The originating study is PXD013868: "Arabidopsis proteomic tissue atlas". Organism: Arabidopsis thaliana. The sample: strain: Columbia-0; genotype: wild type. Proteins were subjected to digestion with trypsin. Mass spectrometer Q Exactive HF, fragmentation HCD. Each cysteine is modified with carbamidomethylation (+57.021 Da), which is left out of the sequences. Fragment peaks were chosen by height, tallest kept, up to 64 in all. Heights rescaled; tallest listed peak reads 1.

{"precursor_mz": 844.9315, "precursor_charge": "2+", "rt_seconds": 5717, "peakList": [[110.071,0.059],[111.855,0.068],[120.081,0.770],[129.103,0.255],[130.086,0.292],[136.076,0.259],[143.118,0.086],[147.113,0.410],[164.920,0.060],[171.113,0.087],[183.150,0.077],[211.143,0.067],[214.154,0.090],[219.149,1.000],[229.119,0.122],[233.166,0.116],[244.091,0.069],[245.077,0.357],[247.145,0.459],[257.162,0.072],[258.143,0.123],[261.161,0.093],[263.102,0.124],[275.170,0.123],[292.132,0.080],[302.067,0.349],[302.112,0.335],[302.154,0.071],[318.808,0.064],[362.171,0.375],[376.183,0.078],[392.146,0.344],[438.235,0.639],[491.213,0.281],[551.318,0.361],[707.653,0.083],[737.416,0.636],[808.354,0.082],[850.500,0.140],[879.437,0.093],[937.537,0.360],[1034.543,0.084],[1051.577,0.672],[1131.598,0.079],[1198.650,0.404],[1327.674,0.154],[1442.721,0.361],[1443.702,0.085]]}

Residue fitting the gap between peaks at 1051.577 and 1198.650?
Gap 147.073: phenylalanine (F), residue mass 147.068.

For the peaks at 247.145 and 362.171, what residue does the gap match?
gap=115.026; residue=aspartate (D); residue mass=115.027

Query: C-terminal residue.
Lysine (K).

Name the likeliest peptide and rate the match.
VFDEFNSLSVIYQK, 0.99

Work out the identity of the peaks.
219.149 (a2) | 120.081 (imm F) | 1051.577 (y9) | 438.235 (y3) | 737.416 (y6) | 247.145 (b2) | 147.113 (y1) | 1198.650 (y10) | 362.171 (b3) | 1442.721 (y12) | 551.318 (y4) | 937.537 (y8) | 245.077 (DE internal) | 392.146 (FDE internal) | 130.086 (y1-NH3) | 491.213 (b4) | 136.076 (imm Y) | 129.103 (y1-H2O) | 1327.674 (y11) | 850.500 (y7) | 263.102 (FD internal) | 275.170 (y2) | 258.143 (y2-NH3) | 1034.543 (y9-NH3) | 257.162 (y2-H2O)

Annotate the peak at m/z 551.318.
For m/z 551.318, the assignment is y4: the last 4 residues (IYQK), charge 1+.

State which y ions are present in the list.
y1, y2, y3, y4, y6, y7, y8, y9, y10, y11 and y12.

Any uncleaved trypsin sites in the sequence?
No, none.

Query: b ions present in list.
b2, b3 and b4.